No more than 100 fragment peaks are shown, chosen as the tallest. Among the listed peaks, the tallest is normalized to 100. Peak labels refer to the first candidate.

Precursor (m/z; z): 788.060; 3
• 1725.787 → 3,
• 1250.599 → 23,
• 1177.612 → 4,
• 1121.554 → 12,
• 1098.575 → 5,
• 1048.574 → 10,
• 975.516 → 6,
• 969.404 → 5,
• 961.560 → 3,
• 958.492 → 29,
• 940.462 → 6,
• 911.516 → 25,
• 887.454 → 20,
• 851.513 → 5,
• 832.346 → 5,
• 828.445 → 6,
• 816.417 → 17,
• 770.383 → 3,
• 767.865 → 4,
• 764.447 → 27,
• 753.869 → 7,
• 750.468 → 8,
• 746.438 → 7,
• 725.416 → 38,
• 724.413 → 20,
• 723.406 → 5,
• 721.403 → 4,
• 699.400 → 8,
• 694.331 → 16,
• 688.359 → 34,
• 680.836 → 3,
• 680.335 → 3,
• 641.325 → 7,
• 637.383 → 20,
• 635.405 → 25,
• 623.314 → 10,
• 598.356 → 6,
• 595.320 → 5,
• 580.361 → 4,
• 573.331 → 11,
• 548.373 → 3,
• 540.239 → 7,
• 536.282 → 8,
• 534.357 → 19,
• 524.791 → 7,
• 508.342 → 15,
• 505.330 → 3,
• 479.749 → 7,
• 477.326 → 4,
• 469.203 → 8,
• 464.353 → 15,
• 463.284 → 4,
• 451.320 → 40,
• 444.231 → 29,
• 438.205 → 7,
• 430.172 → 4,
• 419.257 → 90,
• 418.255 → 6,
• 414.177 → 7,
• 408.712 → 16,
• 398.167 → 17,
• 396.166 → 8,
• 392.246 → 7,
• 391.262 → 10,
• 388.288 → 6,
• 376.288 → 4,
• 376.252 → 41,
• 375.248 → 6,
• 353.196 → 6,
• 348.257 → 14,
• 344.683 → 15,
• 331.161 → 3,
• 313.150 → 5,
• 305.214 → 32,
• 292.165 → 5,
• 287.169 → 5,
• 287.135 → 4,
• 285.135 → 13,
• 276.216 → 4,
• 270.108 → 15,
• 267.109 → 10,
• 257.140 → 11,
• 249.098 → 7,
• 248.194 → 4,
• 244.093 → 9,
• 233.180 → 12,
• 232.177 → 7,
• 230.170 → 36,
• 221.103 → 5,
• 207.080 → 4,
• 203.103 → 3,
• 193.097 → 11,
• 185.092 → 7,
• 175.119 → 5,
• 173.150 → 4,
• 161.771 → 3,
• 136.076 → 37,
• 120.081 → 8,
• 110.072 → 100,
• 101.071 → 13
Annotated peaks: [(451.320, "y1"), (598.356, "y2"), (699.400, "y3"), (828.445, "y4"), (975.516, "y5"), (419.257, "b1"), (573.331, "b3"), (688.359, "b4"), (816.417, "b5"), (887.454, "b6"), (958.492, "b7"), (1121.554, "b8"), (1250.599, "b9"), (694.331, "b10^2"), (767.865, "b11^2"), (534.357, "y2-64"), (635.405, "y3-64"), (764.447, "y4-64"), (911.516, "y5-64"), (479.749, "y5-17^2"), (1048.574, "y6-64"), (1177.612, "y7-64"), (391.262, "a1"), (270.108, "int. PGN[Deamidated]"), (396.166, "int. EHF-18"), (398.167, "int. PGN[Deamidated]Q"), (414.177, "int. EHF"), (430.172, "int. YEH"), (469.203, "int. PGN[Deamidated]QA"), (540.239, "int. PGN[Deamidated]QAA"), (101.071, "immonium Q"), (110.072, "immonium H"), (120.081, "immonium F"), (136.076, "immonium Y"), (305.214, "whole tag")]
Suggested sequence: [TMTpro]-NPGN[Deamidated]QAAYEHFETM[Oxidation]K[TMTpro], high, 99%
Calculated monoisotopic mass: 2361.1556 Da; Bonds covered: 13 of 14; From protein: Vinculin (VCL, P18206); Position in protein: 685-699; Precursor neutral mass: 2361.158 Da

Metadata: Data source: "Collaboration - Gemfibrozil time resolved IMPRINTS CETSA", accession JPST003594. The sample under study is from Homo sapiens. Conditions of this sample: strain: PC3; fraction: 5. Proteins were digested with trypsin. The peptide ions were fragmented by HCD; the mass spectrometer was Q Exactive.